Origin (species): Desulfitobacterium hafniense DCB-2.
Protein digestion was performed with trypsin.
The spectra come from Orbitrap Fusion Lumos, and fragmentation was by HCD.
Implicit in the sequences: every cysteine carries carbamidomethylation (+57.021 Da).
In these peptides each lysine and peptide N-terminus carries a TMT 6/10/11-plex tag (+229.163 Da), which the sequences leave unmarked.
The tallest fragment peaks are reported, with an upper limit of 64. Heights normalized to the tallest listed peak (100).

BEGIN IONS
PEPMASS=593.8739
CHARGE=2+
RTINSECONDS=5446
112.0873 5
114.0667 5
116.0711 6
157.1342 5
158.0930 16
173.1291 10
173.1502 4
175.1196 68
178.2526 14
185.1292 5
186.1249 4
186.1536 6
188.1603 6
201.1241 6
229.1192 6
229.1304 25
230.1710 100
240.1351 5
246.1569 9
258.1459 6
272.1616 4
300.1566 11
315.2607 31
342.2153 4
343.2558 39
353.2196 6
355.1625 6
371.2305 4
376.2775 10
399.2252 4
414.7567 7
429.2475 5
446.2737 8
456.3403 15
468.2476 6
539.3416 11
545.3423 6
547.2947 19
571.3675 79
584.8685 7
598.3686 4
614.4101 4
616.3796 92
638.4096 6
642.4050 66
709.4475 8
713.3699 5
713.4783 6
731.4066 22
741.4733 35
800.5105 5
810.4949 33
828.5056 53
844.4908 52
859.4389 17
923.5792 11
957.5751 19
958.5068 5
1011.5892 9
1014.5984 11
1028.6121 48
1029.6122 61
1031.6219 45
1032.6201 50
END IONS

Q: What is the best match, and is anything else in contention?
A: IIDAVSIAR (prob. 0.99)

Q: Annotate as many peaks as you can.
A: 175.1196 [y1]; 246.1569 [y2]; 446.2737 [y4]; 545.3423 [y5]; 616.3796 [y6]; 731.4066 [y7]; 844.4908 [y8]; 343.2558 [b1]; 456.3403 [b2]; 571.3675 [b3]; 642.4050 [b4]; 741.4733 [b5]; 828.5056 [b6]; 158.0930 [y1-NH3]; 229.1304 [y2-NH3]; 342.2153 [y3-NH3]; 429.2475 [y4-NH3]; 598.3686 [y6-H2O]; 810.4949 [b6-H2O]; 923.5792 [b7-H2O]; 315.2607 [a1]; 614.4101 [a4]; 713.4783 [a5]; 800.5105 [a6]; 584.8685 [p-H2O^2+]; 157.1342 [int. IA-CO]; 173.1291 [int. SI-CO]; 185.1292 [int. IA]; 201.1241 [int. SI]; 229.1192 [int. ID]; 240.1351 [int. AVS-H2O]; 258.1459 [int. AVS]; 272.1616 [int. SIA]; 300.1566 [int. IDA]; 371.2305 [int. AVSI]; 399.2252 [int. IDAV]; 112.0873 [Imm-R-NH3]; 230.1710 [whole tag]

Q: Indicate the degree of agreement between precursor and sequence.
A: Calculated m/z 593.8715 implies an error of +4.1 ppm.

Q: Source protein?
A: Pyruvate:ferredoxin oxidoreductase (Dhaf_0054, B8FY18), residues 540 to 548.